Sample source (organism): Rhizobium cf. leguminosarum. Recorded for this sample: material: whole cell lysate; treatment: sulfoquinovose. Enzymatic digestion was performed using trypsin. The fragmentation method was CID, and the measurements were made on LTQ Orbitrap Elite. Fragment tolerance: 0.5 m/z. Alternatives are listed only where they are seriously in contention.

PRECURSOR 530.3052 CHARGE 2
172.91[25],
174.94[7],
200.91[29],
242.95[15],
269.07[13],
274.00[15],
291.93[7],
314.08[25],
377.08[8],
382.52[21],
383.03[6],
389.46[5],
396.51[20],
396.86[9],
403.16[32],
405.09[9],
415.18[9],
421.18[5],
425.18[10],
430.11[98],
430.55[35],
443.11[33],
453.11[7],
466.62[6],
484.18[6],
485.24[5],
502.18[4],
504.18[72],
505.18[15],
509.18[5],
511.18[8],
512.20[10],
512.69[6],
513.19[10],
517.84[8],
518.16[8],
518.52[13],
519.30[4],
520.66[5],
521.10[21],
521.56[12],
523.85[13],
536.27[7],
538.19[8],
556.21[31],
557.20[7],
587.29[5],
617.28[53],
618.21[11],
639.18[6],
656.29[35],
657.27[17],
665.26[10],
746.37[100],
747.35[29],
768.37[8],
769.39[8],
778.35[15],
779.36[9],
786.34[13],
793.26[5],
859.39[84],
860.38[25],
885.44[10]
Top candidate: SLIEITEVR
Chance of being right: 99%
Lower-ranked matches: none close
Mods: none
Molecular formula: C46H82N12O16
Annotation: 174.94: y1; 274.00: y2; 403.16: y3; 504.18: y4; 617.28: y5; 746.37: y6; 859.39: y7; 430.11: y7^2+; 200.91: b2; 314.08: b3; 443.11: b4; 556.21: b5; 786.34: b7; 885.44: b8; 421.18: y7-H2O^2+; 425.18: b4-H2O; 538.19: b5-H2O; 639.18: b6-H2O; 768.37: b7-H2O; 415.18: a4; 521.10: precursor-H2O^2+; 505.18: y4 isotope; 557.20: b5 isotope; 618.21: y5 isotope; 747.35: y6 isotope; 860.38: y7 isotope